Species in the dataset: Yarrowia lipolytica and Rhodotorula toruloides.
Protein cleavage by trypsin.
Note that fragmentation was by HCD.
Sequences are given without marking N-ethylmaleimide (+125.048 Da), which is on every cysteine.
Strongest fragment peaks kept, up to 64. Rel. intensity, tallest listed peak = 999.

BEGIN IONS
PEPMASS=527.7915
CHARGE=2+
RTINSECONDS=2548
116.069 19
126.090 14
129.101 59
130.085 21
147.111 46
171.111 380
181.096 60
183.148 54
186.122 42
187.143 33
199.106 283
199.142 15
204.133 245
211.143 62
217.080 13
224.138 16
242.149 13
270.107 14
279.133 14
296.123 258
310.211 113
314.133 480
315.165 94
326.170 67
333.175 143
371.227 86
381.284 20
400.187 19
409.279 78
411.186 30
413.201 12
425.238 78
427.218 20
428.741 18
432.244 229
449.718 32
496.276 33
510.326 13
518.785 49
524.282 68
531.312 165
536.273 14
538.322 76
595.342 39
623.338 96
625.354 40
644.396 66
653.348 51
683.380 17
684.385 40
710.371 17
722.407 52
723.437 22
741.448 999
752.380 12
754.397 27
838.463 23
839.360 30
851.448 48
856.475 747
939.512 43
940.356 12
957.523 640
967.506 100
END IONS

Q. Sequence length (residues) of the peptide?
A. 10 residues.

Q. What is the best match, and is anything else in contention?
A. {"PTDPIVVEGK": 0.99}

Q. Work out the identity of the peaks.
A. 129.101 = y1-H2O+, 130.085 = y1-NH3+, 147.111 = y1+, 171.111 = a2+, 181.096 = b2-H2O+, 183.148 = int. PI-CO, 186.122 = y2-H2O+, 199.106 = b2+, 199.142 = int. VV, 204.133 = y2+, 211.143 = int. PI, 217.080 = int. TD, 296.123 = b3-H2O+, 310.211 = int. PIV, 314.133 = b3+, 315.165 = y3-H2O+, 326.170 = int. DPI, 333.175 = y3+, 371.227 = y7++, 409.279 = int. PIVV, 411.186 = b4+, 425.238 = int. DPIV, 427.218 = int. TDPI, 428.741 = y8++, 432.244 = y4+, 518.785 = parent-H2O++, 531.312 = y5+, 538.322 = int. PIVVE, 595.342 = a6+, 623.338 = b6+, 644.396 = y6+, 722.407 = b7+, 723.437 = y7-H2O+, 741.448 = y7+, 838.463 = y8-H2O+, 851.448 = b8+, 856.475 = y8+, 939.512 = y9-H2O+, 957.523 = y9+

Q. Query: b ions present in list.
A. b2, b3, b4, b6, b7 and b8.

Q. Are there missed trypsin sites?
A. None were missed.

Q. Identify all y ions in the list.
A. y1, y2, y3, y4, y5, y6, y7, y8 and y9.

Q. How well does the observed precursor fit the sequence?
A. The expected m/z is 527.7926, making the error -2.1 ppm.